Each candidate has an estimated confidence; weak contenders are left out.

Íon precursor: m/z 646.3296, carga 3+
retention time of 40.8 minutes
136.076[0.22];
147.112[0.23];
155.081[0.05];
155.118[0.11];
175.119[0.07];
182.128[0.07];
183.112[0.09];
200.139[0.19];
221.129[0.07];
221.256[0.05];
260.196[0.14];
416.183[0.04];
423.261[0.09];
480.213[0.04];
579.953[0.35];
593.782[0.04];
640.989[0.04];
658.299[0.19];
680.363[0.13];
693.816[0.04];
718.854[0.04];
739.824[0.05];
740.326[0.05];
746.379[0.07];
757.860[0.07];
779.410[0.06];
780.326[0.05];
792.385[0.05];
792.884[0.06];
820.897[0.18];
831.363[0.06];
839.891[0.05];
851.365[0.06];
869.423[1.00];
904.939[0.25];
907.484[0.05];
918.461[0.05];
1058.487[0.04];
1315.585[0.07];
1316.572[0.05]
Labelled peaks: y15^2 at 869.423; y15^3 at 579.953; y16^2 at 904.939; y1 at 147.112; immonium Y at 136.076; b2 at 200.139; y14^2 at 820.897; y2 at 260.196; y6 at 680.363; y3 at 423.261; b2-17 at 183.112; b2-18 at 182.128; b14^2 at 757.860; y13^2 13C at 792.884; int. PG at 155.081; y8 at 907.484; y13^2 at 792.385; y12^2 at 718.854
Possible sequences:
1. KAPGFEREDQVGAEYLK (0.99)
Intensity explained: 70% | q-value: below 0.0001 | Taxon: Homo sapiens | Precursor neutral mass: 1935.967 Da

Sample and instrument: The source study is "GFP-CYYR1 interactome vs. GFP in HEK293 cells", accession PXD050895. Sample origin: Homo sapiens. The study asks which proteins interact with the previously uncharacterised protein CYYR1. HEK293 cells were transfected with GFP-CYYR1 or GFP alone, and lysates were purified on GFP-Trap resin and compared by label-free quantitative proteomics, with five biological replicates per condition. Sample details: strain: HEK293; material: cell lysate; extract: GFP-Trap affinity pull-down. The protease here was trypsin. MS/MS on Q Exactive HF-X, fragmentation by HCD.